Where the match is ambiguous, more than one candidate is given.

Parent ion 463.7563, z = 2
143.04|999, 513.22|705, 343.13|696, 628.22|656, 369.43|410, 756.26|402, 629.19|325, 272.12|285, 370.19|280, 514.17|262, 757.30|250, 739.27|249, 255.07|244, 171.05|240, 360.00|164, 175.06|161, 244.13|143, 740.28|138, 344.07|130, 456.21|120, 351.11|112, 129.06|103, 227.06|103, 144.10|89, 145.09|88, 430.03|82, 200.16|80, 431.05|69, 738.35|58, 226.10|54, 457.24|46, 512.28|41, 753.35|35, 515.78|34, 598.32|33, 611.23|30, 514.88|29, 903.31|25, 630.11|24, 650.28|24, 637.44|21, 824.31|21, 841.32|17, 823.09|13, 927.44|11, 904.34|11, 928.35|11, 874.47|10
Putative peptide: GLQDGLAPR
Confidence: weak, 50%
Not ruled out: GLQDGIAPR [weak, 50%]
I/L variants: identical fragment masses.
Measured neutral mass: 925.498 Da
Explained peaks for the first candidate:
a2 143.04
b2 171.05
y1 175.06
y2-NH3 255.07
y2 272.12
y3 343.13
y4 456.21
y4+i 457.24
y5 513.22
y5+i 514.17
y6-NH3 611.23
y6 628.22
y6+i 629.19
y7-H2O 738.35
y7-NH3 739.27
y7-NH3+i 740.28
y7 756.26
y7+i 757.30

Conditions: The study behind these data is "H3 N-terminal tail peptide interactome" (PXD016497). The sample was prepared from Xenopus laevis. Sample details: material: egg extract; extract: biotinylated H3.3 N-terminal tail peptide pull-down, streptavidin beads. Cleaved with trypsin. Recorded with HCD fragmentation (instrument: Orbitrap Fusion). Fragment masses are of low resolution, good to about 0.5 m/z.